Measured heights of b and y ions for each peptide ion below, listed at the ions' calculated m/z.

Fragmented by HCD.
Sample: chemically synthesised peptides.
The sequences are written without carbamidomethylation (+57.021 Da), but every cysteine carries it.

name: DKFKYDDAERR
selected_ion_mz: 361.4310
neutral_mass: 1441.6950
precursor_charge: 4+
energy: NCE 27
ms2:
- {moz: 166.114, RelativeIntensity: 14, label: "y(2)^2"}
- {moz: 175.119, RelativeIntensity: 8, label: "y(1)"}
- {moz: 230.635, RelativeIntensity: 1, label: "y(3)^2"}
- {moz: 244.129, RelativeIntensity: 6, label: "b(2)"}
- {moz: 266.154, RelativeIntensity: 43, label: "y(4)^2"}
- {moz: 308.811, RelativeIntensity: 4, label: "y(7)^3"}
- {moz: 323.667, RelativeIntensity: 37, label: "y(5)^2"}
- {moz: 331.220, RelativeIntensity: 4, label: "y(2)"}
- {moz: 341.682, RelativeIntensity: 2, label: "b(5)^2"}
- {moz: 351.509, RelativeIntensity: 6, label: "y(8)^3"}
- {moz: 381.180, RelativeIntensity: 63, label: "y(6)^2"}
- {moz: 391.198, RelativeIntensity: 9, label: "b(3)"}
- {moz: 399.195, RelativeIntensity: 2, label: "b(6)^2"}
- {moz: 400.532, RelativeIntensity: 39, label: "y(9)^3"}
- {moz: 443.230, RelativeIntensity: 9, label: "y(10)^3"}
- {moz: 462.712, RelativeIntensity: 100, label: "y(7)^2"}
- {moz: 519.293, RelativeIntensity: 2, label: "b(4)"}
- {moz: 526.760, RelativeIntensity: 32, label: "y(8)^2"}
- {moz: 600.294, RelativeIntensity: 6, label: "y(9)^2"}
- {moz: 682.356, RelativeIntensity: 1, label: "b(5)"}

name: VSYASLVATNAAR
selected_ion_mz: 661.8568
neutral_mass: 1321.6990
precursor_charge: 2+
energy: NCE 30
ms2:
- {moz: 175.119, RelativeIntensity: 19, label: "y(1)"}
- {moz: 187.108, RelativeIntensity: 8, label: "b(2)"}
- {moz: 246.156, RelativeIntensity: 3, label: "y(2)"}
- {moz: 350.171, RelativeIntensity: 12, label: "b(3)"}
- {moz: 421.208, RelativeIntensity: 9, label: "b(4)"}
- {moz: 431.236, RelativeIntensity: 8, label: "y(4)"}
- {moz: 532.284, RelativeIntensity: 34, label: "y(5)"}
- {moz: 603.321, RelativeIntensity: 100, label: "y(6)"}
- {moz: 621.324, RelativeIntensity: 6, label: "b(6)"}
- {moz: 702.389, RelativeIntensity: 95, label: "y(7)"}
- {moz: 815.473, RelativeIntensity: 37, label: "y(8)"}
- {moz: 902.505, RelativeIntensity: 77, label: "y(9)"}
- {moz: 973.543, RelativeIntensity: 45, label: "y(10)"}
- {moz: 1136.606, RelativeIntensity: 12, label: "y(11)"}
- {moz: 1223.638, RelativeIntensity: 9, label: "y(12)"}

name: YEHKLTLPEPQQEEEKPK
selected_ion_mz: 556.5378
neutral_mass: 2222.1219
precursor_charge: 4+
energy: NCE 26
ms2:
- {moz: 244.166, RelativeIntensity: 1, label: "y(2)"}
- {moz: 293.113, RelativeIntensity: 1, label: "b(2)"}
- {moz: 443.245, RelativeIntensity: 8, label: "b(7)^2"}
- {moz: 446.889, RelativeIntensity: 5, label: "y(11)^3"}
- {moz: 501.303, RelativeIntensity: 1, label: "y(4)"}
- {moz: 555.961, RelativeIntensity: 4, label: "y(14)^3"}
- {moz: 556.293, RelativeIntensity: 100, label: "b(9)^2"}
- {moz: 556.783, RelativeIntensity: 49, label: "y(9)^2"}
- {moz: 604.819, RelativeIntensity: 2, label: "b(10)^2"}
- {moz: 630.346, RelativeIntensity: 3, label: "y(5)"}
- {moz: 644.346, RelativeIntensity: 3, label: "y(16)^3"}
- {moz: 668.848, RelativeIntensity: 3, label: "b(11)^2"}
- {moz: 669.830, RelativeIntensity: 14, label: "y(11)^2"}
- {moz: 671.351, RelativeIntensity: 1, label: "b(5)"}
- {moz: 732.878, RelativeIntensity: 1, label: "b(12)^2"}
- {moz: 759.388, RelativeIntensity: 2, label: "y(6)"}
- {moz: 885.483, RelativeIntensity: 2, label: "b(7)"}
- {moz: 887.447, RelativeIntensity: 2, label: "y(7)"}

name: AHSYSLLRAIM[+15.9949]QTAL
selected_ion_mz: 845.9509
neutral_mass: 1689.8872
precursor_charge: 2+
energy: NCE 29
ms2:
- {moz: 132.102, RelativeIntensity: 6, label: "y(1)"}
- {moz: 203.139, RelativeIntensity: 3, label: "y(2)"}
- {moz: 209.103, RelativeIntensity: 100, label: "b(2)"}
- {moz: 296.135, RelativeIntensity: 29, label: "b(3)"}
- {moz: 304.187, RelativeIntensity: 3, label: "y(3)"}
- {moz: 459.199, RelativeIntensity: 5, label: "b(4)"}
- {moz: 500.272, RelativeIntensity: 4, label: "b(9)^2"}
- {moz: 546.231, RelativeIntensity: 4, label: "b(5)"}
- {moz: 556.814, RelativeIntensity: 3, label: "b(10)^2"}
- {moz: 579.281, RelativeIntensity: 5, label: "y(5)"}
- {moz: 630.332, RelativeIntensity: 13, label: "b(11)^2"}
- {moz: 659.315, RelativeIntensity: 6, label: "b(6)"}
- {moz: 694.361, RelativeIntensity: 25, label: "b(12)^2"}
- {moz: 744.885, RelativeIntensity: 37, label: "b(13)^2"}
- {moz: 772.399, RelativeIntensity: 6, label: "b(7)"}
- {moz: 780.404, RelativeIntensity: 21, label: "b(14)^2"}
- {moz: 810.432, RelativeIntensity: 8, label: "y(14)^2"}
- {moz: 919.503, RelativeIntensity: 7, label: "y(8)"}
- {moz: 928.500, RelativeIntensity: 7, label: "b(8)"}
- {moz: 999.537, RelativeIntensity: 5, label: "b(9)"}
- {moz: 1032.587, RelativeIntensity: 8, label: "y(9)"}
- {moz: 1112.621, RelativeIntensity: 23, label: "b(10)"}
- {moz: 1145.671, RelativeIntensity: 5, label: "y(10)"}
- {moz: 1232.703, RelativeIntensity: 13, label: "y(11)"}
- {moz: 1259.656, RelativeIntensity: 11, label: "b(11)"}
- {moz: 1395.766, RelativeIntensity: 17, label: "y(12)"}
- {moz: 1482.798, RelativeIntensity: 36, label: "y(13)"}

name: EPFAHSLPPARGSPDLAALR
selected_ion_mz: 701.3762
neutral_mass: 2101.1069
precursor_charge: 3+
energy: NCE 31
ms2:
- {moz: 175.119, RelativeIntensity: 14, label: "y(1)"}
- {moz: 445.208, RelativeIntensity: 6, label: "b(4)"}
- {moz: 543.361, RelativeIntensity: 24, label: "y(5)"}
- {moz: 582.267, RelativeIntensity: 4, label: "b(5)"}
- {moz: 612.346, RelativeIntensity: 6, label: "y(12)^2"}
- {moz: 660.873, RelativeIntensity: 94, label: "y(13)^2"}
- {moz: 717.415, RelativeIntensity: 29, label: "y(14)^2"}
- {moz: 755.441, RelativeIntensity: 6, label: "y(7)"}
- {moz: 760.931, RelativeIntensity: 100, label: "y(15)^2"}
- {moz: 782.383, RelativeIntensity: 2, label: "b(7)"}
- {moz: 829.460, RelativeIntensity: 65, label: "y(16)^2"}
- {moz: 864.979, RelativeIntensity: 22, label: "y(17)^2"}
- {moz: 899.495, RelativeIntensity: 10, label: "y(9)"}
- {moz: 938.513, RelativeIntensity: 16, label: "y(18)^2"}

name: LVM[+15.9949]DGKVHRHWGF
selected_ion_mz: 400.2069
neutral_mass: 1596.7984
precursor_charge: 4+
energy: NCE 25
ms2:
- {moz: 166.086, RelativeIntensity: 34, label: "y(1)"}
- {moz: 213.160, RelativeIntensity: 6, label: "b(2)"}
- {moz: 223.108, RelativeIntensity: 6, label: "y(2)"}
- {moz: 360.195, RelativeIntensity: 2, label: "b(3)"}
- {moz: 375.202, RelativeIntensity: 35, label: "y(9)^3"}
- {moz: 397.213, RelativeIntensity: 3, label: "b(10)^3"}
- {moz: 409.187, RelativeIntensity: 3, label: "y(3)"}
- {moz: 413.544, RelativeIntensity: 2, label: "y(10)^3"}
- {moz: 420.207, RelativeIntensity: 4, label: "y(6)^2"}
- {moz: 462.556, RelativeIntensity: 32, label: "y(11)^3"}
- {moz: 469.741, RelativeIntensity: 8, label: "y(7)^2"}
- {moz: 475.222, RelativeIntensity: 5, label: "b(4)"}
- {moz: 478.247, RelativeIntensity: 6, label: "b(12)^3"}
- {moz: 495.579, RelativeIntensity: 100, label: "y(12)^3"}
- {moz: 526.787, RelativeIntensity: 2, label: "b(9)^2"}
- {moz: 533.788, RelativeIntensity: 2, label: "y(8)^2"}
- {moz: 562.299, RelativeIntensity: 15, label: "y(9)^2"}
- {moz: 619.812, RelativeIntensity: 44, label: "y(10)^2"}
- {moz: 660.339, RelativeIntensity: 3, label: "b(6)"}
- {moz: 693.330, RelativeIntensity: 37, label: "y(11)^2"}
- {moz: 702.347, RelativeIntensity: 2, label: "y(5)"}
- {moz: 839.406, RelativeIntensity: 2, label: "y(6)"}
- {moz: 938.474, RelativeIntensity: 2, label: "y(7)"}